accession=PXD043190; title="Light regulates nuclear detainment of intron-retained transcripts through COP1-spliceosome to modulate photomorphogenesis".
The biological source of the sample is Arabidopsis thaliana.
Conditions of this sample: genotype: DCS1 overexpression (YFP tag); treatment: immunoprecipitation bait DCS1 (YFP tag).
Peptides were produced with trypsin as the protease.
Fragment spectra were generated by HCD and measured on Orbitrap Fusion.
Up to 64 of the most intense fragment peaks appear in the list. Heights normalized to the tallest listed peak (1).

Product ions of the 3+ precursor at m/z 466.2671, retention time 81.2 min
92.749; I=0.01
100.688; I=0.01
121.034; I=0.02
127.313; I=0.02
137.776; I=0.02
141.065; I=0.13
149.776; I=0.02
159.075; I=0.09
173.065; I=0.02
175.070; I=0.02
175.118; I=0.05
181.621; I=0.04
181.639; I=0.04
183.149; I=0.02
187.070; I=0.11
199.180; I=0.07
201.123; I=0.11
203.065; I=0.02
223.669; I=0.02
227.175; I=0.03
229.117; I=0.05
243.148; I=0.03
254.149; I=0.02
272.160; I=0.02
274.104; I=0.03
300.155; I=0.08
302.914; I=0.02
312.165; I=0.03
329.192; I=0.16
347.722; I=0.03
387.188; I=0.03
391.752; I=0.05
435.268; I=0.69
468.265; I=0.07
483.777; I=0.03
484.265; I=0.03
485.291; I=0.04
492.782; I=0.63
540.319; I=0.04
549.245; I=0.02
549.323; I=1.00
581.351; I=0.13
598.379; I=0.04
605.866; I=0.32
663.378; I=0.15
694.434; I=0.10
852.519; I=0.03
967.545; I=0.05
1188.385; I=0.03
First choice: ADILDSALLRPGR [99%]
Modifications: none
Molecular formula: C60H105N19O19
Precursor mass error: -2.8 ppm
Matched intensity: 88%
Backbone bonds with an ion: 10 of 12
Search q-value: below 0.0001
Neutral mass: 1395.779 Da
Order not fixed by the main ion series: A7-L8, P11-G12
Annotated peaks:
a(2): 159.075
internal DS-28: 175.070
y(1): 175.118
b(2): 187.070
internal IL-28: 199.180
internal DI-28: 201.123
internal DS: 203.065
internal IL: 227.175
internal DI: 229.117
y(4)^2+: 243.148
a(3): 272.160
internal DSA: 274.104
b(3): 300.155
y(3)-17: 312.165
y(3): 329.192
y(6)-17^2+: 347.722
internal LDSA: 387.188
y(7)^2+: 391.752
y(8)^2+: 435.268
y(4)-17: 468.265
y(9)-18^2+: 483.777
y(9)-17^2+: 484.265
y(4): 485.291
y(9)^2+: 492.782
y(10)-18^2+: 540.319
y(10)^2+: 549.323
y(5)-17: 581.351
y(5): 598.379
y(11)^2+: 605.866
y(12)^2+: 663.378
y(6)-17: 694.434